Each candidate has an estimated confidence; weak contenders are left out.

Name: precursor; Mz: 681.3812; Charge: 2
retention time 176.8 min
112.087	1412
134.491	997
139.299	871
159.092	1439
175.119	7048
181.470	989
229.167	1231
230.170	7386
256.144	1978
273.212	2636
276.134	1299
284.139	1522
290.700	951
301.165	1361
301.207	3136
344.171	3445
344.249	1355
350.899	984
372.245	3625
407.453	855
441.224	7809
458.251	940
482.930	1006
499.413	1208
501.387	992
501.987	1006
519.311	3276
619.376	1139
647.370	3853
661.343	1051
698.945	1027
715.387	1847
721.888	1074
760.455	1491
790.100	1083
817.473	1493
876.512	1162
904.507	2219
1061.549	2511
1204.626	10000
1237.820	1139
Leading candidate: [TMT6plex]-AAFQLGSPWR
Match confidence: secure
Modified residues: a TMT 6/10/11-plex tag on the N-terminus | Formula: C61[13C]4H97N16[15N]O15 | Theoretical neutral mass: 1360.7455 Da | Mass error: +1.8 ppm | Bond coverage: 8 of 9 | Species: Oryctolagus cuniculus | Measured neutral mass: 1360.748 Da
Identified fragments: 112.087 imm R-NH3 | 159.092 imm W | 175.119 y1 | 230.170 cleaved tag | 256.144 internal-PW-CO | 273.212 a1 | 276.134 internal-FQ | 284.139 internal-PW | 301.207 b1 | 344.171 y2-NH3 | 344.249 a2 | 372.245 b2 | 441.224 y3-NH3 | 458.251 y3 | 519.311 b3 | 619.376 a4 | 647.370 b4 | 715.387 y6 | 760.455 b5 | 817.473 b6 | 876.512 a7 | 904.507 b7 | 1061.549 y9

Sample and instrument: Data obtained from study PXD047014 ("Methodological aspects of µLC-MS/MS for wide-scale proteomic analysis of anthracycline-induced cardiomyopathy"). The sample under study is from Oryctolagus cuniculus. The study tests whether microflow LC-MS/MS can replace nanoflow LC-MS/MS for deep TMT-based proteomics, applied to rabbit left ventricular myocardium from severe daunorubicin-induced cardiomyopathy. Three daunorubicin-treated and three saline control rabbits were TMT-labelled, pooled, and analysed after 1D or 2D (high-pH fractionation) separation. Recorded for this sample: strain: New Zealand White; material: left ventricular myocardium; tmt channels: daunorubicin-treated and saline control, 3 animals each. For digestion, trypsin was used. The spectra come from Q Exactive, and fragmentation was by HCD.